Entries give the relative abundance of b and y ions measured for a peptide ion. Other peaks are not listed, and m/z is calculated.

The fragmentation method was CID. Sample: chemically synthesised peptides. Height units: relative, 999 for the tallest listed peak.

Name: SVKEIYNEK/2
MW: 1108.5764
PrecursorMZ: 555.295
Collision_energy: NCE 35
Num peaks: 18
187.108 29 b2
276.155 23 y2
277.134 4 y4++
279.168 3 b5++
315.203 29 b3
390.198 81 y3
398.198 3 y6++
417.721 2 b7++
444.245 126 b4
462.245 999 y7++
482.243 11 b8++
511.779 38 y8++
666.346 220 y5
720.393 39 b6
795.388 484 y6
834.436 17 b7
923.483 215 y7
963.478 39 b8

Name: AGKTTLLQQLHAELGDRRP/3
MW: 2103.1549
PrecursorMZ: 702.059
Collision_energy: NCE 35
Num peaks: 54
214.640 59 y3++
230.132 2 b5++
257.161 33 b3
272.154 10 y4++
272.172 10 y2
300.664 2 y5++
343.216 3 b7++
357.206 19 y6++
358.208 48 b4
407.245 1 b8++
421.728 3 y7++
428.273 105 y3
457.246 10 y8++
459.256 22 b5
471.274 6 b9++
525.776 28 y9++
527.816 7 b10++
543.300 5 y4
572.340 72 b6
582.318 27 y10++
596.346 6 b11++
600.321 12 y5
631.864 13 b12++
646.347 60 y11++
685.424 65 b7
696.386 1 b13++
710.376 40 y12++
713.405 8 y6
752.928 11 b14++
766.918 442 y13++
781.438 2 b15++
813.483 18 b8
823.460 282 y14++
838.952 128 b16++
842.448 5 y7
873.984 333 y15++
913.485 8 y8
924.508 999 y16++
941.541 7 b9
988.555 60 y17++
995.053 41 b18++
1017.066 6 y18++
1050.544 3 y9
1054.625 6 b10
1163.628 2 y10
1191.684 6 b11
1262.722 3 b12
1291.687 1 y11
1391.764 6 b13
1419.745 1 y12
1504.848 1 b14
1532.829 1 y13
1561.870 1 b15
1676.897 35 b16

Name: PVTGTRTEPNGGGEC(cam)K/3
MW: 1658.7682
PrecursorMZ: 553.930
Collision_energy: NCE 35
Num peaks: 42
197.128 40 b2
247.107 1 y4++
275.618 1 y5++
298.176 10 b3
304.129 1 y6++
307.143 39 y2
355.198 1 b4
357.201 1 b7++
361.150 1 y7++
409.677 41 y8++
421.722 19 b8++
436.186 1 y3
456.245 1 b5
470.248 5 b9++
474.198 1 y9++
493.208 4 y4
527.270 11 b10++
550.229 1 y5
555.781 1 b11++
584.291 2 b12++
602.772 3 y11++
607.250 17 y6
612.346 2 b6
612.802 2 b13++
653.296 17 y12++
677.323 42 b14++
681.807 97 y13++
713.394 2 b7
721.293 7 y7
732.331 999 y14++
757.339 8 b15++
781.865 100 y15++
818.346 31 y8
842.437 22 b8
939.489 1 b9
947.389 1 y9
1048.436 1 y10
1053.532 1 b10
1110.554 1 b11
1167.575 1 b12
1224.597 1 b13
1353.639 1 b14

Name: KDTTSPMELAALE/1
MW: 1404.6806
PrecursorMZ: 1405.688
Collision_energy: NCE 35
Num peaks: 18
403.219 1 y4
446.225 1 b4
516.303 4 y5
533.257 9 b5
630.309 9 b6
645.345 2 y6
761.350 28 b7
776.386 2 y7
873.439 89 y8
890.392 113 b8
960.471 11 y9
1003.477 188 b9
1061.518 4 y10
1074.514 306 b10
1145.551 444 b11
1162.566 14 y11
1258.635 999 b12
1277.593 8 y12

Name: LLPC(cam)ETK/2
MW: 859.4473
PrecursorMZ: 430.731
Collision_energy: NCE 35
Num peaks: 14
147.113 5 y1
227.175 350 b2
248.160 16 y2
269.121 1 y4++
317.647 372 y5++
324.228 5 b3
374.189 7 y6++
377.203 1 y3
484.259 2 b4
537.234 7 y4
613.301 8 b5
634.286 999 y5
714.349 5 b6
747.371 2 y6

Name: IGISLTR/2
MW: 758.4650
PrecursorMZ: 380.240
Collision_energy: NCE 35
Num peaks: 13
171.113 171 b2
175.119 26 y1
276.167 116 y2
284.197 161 b3
295.187 258 y5++
323.698 3 y6++
371.229 326 b4
389.251 197 y3
476.283 999 y4
484.313 40 b5
585.361 8 b6
589.367 480 y5
646.388 536 y6

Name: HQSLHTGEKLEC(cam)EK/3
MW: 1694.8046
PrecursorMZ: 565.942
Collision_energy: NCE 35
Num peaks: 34
177.082 2 b3++
266.125 135 b2
276.155 44 y2
283.118 31 y4++
302.154 39 b5++
352.677 59 b6++
353.157 30 b3
381.188 47 b7++
403.707 66 y6++
436.186 171 y3
445.709 92 b8++
466.241 81 b4
468.229 77 y7++
509.757 168 b9++
547.263 513 y9++
566.299 3 b10++
603.300 142 b5
615.793 179 y10++
630.820 86 b11++
672.335 58 y11++
678.313 263 y5
704.347 70 b6
715.851 999 y12++
761.369 85 b7
775.357 185 b13++
779.880 708 y13++
806.408 80 y6
890.411 53 b8
935.450 41 y7
992.472 117 y8
1018.506 11 b9
1093.519 59 y9
1131.591 6 b10
1230.578 3 y10

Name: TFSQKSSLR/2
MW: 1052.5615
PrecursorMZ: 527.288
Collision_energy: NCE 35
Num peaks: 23
175.119 131 y1
231.637 11 y4++
249.123 253 b2
288.203 46 y2
295.685 50 y5++
296.658 2 b5++
336.155 34 b3
340.174 64 b6++
359.714 15 y6++
375.235 113 y3
383.690 11 b7++
403.230 999 y7++
440.232 64 b8++
462.267 783 y4
464.214 83 b4
476.764 152 y8++
590.362 545 y5
592.309 52 b5
679.341 61 b6
718.421 210 y6
766.373 30 b7
805.453 759 y7
879.457 87 b8

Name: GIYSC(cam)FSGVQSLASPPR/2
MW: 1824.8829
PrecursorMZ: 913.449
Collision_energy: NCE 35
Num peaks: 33
272.172 15 y2
334.176 8 b3
369.224 969 y3
421.208 20 b4
428.238 35 y8++
456.257 551 y4
506.283 8 y10++
527.294 344 y5
581.239 43 b5
623.333 14 y12++
640.378 154 y6
703.348 32 y13++
727.410 275 y7
728.307 231 b6
746.864 97 y14++
815.339 133 b7
828.396 190 y15++
855.468 513 y8
872.361 85 b8
954.537 157 y9
971.429 224 b9
1011.558 211 y10
1098.590 305 y11
1099.488 345 b10
1186.520 76 b11
1245.659 186 y12
1299.604 212 b12
1370.641 410 b13
1405.689 72 y13
1457.673 999 b14
1492.721 51 y14
1554.726 24 b15
1651.778 19 b16